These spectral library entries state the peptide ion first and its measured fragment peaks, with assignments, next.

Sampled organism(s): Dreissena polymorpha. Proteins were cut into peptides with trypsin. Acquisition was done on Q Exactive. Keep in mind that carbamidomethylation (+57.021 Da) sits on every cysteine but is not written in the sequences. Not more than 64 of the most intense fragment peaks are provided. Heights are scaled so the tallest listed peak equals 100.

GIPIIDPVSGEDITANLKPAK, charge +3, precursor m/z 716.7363
149.023	5	?
155.081	9	?
159.091	7	?
169.134	7	?
175.119	7	?
183.113	4	?
183.149	37	?
187.144	4	?
197.128	6	?
201.123	8	y2-NH3
202.083	4	?
211.144	24	?
213.087	4	?
220.093	11	?
228.134	8	?
242.113	15	?
277.115	7	?
288.202	5	?
311.172	4	?
312.155	5	?
315.202	24	y3
324.228	4	?
329.182	6	?
339.130	4	?
339.203	4	?
356.155	13	?
357.139	20	?
374.167	100	?
389.130	5	?
400.219	4	?
410.240	4	?
439.257	15	?
440.215	6	?
443.297	6	y4
457.240	6	?
538.299	5	?
539.280	8	?
556.304	6	?
584.305	8	?
585.246	7	?
635.380	5	?
670.421	4	y6
672.864	4	?
685.361	4	?
686.353	5	?
698.342	4	?
703.375	4	?
737.398	4	?
741.468	8	y7
745.373	4	?
770.423	17	y15(2+)
814.412	8	?
827.937	6	y16(2+)
830.497	4	?
832.422	8	?
842.517	14	y8
942.470	6	?
955.592	4	y9
1023.501	12	?
1024.519	9	?
1042.552	4	?
1075.579	11	?
1256.678	6	y12
1343.713	13	y13
Confidence in the match: 99%

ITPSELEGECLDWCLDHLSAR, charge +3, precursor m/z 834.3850
173.128	15	LS-CO internal
175.119	42	y1
183.149	23	?
185.092	44	PS internal
187.071	16	EG internal
187.144	54	a2
197.128	14	b2-H2O
201.124	23	LS internal
212.103	18	?
212.954	26	?
215.139	42	b2
217.082	21	SE internal
229.119	19	LD internal
243.133	23	EL internal
246.156	13	y2
286.139	18	TPS internal
288.202	13	?
296.125	60	PSE-H2O internal
312.156	19	SEL-H2O internal
314.134	66	PSE internal
330.165	14	SEL internal
333.188	55	y3
347.102	16	GEC internal
382.209	13	?
389.146	17	?
399.225	20	b4
427.217	26	PSEL internal
446.275	34	y4
486.243	13	y8(2+)
556.259	25	PSELE internal
570.767	13	y9-NH3(2+)
579.280	15	y9(2+)
579.780	17	y9(2+) M+1
583.334	100	y5
693.332	13	y11(2+)
698.358	50	y6
763.341	13	?
773.351	25	y12(2+)
802.930	14	?
811.445	47	y7
860.435	18	?
866.380	31	y14(2+)
922.404	17	y15-NH3(2+)
924.438	13	?
930.906	20	y15(2+)
971.474	78	y8
973.487	56	?
980.054	15	?
987.454	17	y16(2+)
1025.487	17	?
1052.488	14	?
1068.494	19	?
1078.568	29	?
1095.489	21	y18(2+)
1130.458	27	?
1144.510	17	?
1157.556	90	y9
1272.583	66	y10
1385.666	27	y11
1386.647	16	?
1387.672	15	?
1545.712	24	y12
1546.695	13	?
1731.747	19	y14
Confidence in the match: 99%

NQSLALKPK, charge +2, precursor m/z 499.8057
70.066	40	imm P
72.081	35	?
84.045	17	imm Q-NH3
84.081	50	imm K-NH3
86.097	47	imm L/I
87.056	23	a1
88.040	9	?
101.071	6	imm Q
102.055	6	?
104.053	15	?
110.071	33	?
112.086	6	?
115.050	6	?
115.087	8	?
120.081	18	?
127.087	5	?
129.102	100	y1-H2O
130.086	18	y1-NH3
132.077	57	?
136.075	14	?
143.081	6	?
147.112	22	y1
158.092	7	?
173.128	5	?
175.119	42	?
201.122	8	?
209.056	15	?
226.081	34	b2-NH3
226.117	5	?
226.155	14	y2-H2O
239.151	5	?
242.186	7	?
243.108	38	b2
244.165	58	y2
272.159	39	SLA internal
312.129	5	b3-H2O
330.142	5	b3
371.202	15	?
372.259	18	y3
385.244	7	SLAL internal
408.186	6	?
485.341	6	y4
536.252	5	?
556.379	22	y5
626.329	5	?
628.378	34	?
669.464	7	y6
725.390	15	?
743.398	5	?
756.503	35	y7
Confidence in the match: 99%

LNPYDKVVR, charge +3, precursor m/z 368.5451
84.045	3	?
84.081	11	imm K-NH3
86.097	100	imm L/I
102.056	4	?
120.081	65	?
129.102	18	?
130.087	5	?
131.118	2	?
136.076	17	imm Y
138.091	3	?
141.102	10	?
143.118	3	?
147.113	7	?
155.118	4	?
157.134	2	?
158.092	2	y1-NH3
169.097	3	?
175.119	26	y1
177.103	3	?
183.113	36	?
191.118	2	?
194.081	6	?
195.077	3	?
200.139	7	a2
201.123	2	?
205.096	5	?
211.108	12	b2-NH3
215.139	2	?
218.151	5	?
228.134	9	b2
233.129	32	PY-CO internal
242.667	1	y4-NH3(2+)
244.130	2	DK internal
249.124	3	?
251.178	2	y4(2+)
257.162	3	y2-NH3
261.123	5	PY internal
274.187	16	y2
289.187	3	?
300.156	4	?
308.160	3	b3-NH3
308.692	2	y5(2+)
319.497	2	?
326.172	4	?
343.197	2	DKV internal
371.192	2	?
373.255	16	y3
376.150	8	PYD internal
383.744	3	?
390.223	8	y6(2+)
397.211	3	?
402.274	3	?
429.747	2	y7-H2O(2+)
438.751	33	y7(2+)
459.293	3	?
501.351	28	y4
506.264	1	YDKV internal
588.335	15	?
599.355	4	y5-NH3
616.378	41	y5
669.432	3	?
762.419	2	y6-NH3
779.441	38	y6
781.459	3	?
Confidence in the match: 99%